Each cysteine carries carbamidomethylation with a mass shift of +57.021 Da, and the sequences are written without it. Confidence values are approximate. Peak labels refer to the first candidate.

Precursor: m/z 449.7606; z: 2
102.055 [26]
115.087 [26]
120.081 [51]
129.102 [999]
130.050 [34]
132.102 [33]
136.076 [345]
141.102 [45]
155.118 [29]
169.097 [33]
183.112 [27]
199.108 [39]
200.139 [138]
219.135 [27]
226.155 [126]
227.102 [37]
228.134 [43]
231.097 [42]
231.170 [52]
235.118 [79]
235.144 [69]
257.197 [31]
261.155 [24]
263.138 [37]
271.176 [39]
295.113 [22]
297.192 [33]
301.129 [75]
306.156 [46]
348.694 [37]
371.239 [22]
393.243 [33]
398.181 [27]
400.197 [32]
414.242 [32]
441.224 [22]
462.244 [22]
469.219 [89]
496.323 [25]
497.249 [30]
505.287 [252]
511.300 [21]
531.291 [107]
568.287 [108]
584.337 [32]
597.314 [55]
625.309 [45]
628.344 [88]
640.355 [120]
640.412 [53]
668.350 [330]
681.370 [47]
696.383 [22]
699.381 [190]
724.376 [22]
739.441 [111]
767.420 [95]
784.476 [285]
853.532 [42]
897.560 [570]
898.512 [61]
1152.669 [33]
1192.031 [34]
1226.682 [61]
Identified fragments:
y1 +L 132.102
y2 +V 231.170
y4 +HY 531.291
y5 +P 628.344
y6 +A 699.381
y7^2 +K 414.242
b2 +AK 200.139
b3 +A 271.176
b5 +PH 505.287
b6 +Y 668.350
b7 +V 767.420
b2-17 183.112
a6 640.355
p 898.512
int. KAP 297.192
int. APH 306.156
int. PHY 398.181
int. HYV 400.197
int. APHY 469.219
int. PHYV 497.249
imm Y 136.076
Suggested sequence: AKAPHYVL
Probability: 0.99
Modifications: none
Calculated monoisotopic mass: 897.5072 Da
Mass error: -0.7 ppm
Bonds covered: 7 of 7
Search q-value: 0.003
Source protein: Nuclear factor of activated T-cells 5 (NFAT5, O94916)
Protein's organism: Homo sapiens
Order not fixed by the main ion series: none

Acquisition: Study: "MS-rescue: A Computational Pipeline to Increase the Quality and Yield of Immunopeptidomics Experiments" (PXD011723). Species sampled: Homo sapiens. Experimental condition: strain: Jurkat; material: cells; health: T-cell acute lymphoblastic leukemia; treatment: lysis with sodium deoxycholate; dose: 0.25% (w/v); extract: HLA class I immunoprecipitation (W6/32); fraction: pooled odd fractions. The peptides were measured without protease digestion. Data acquired on Orbitrap Fusion Lumos.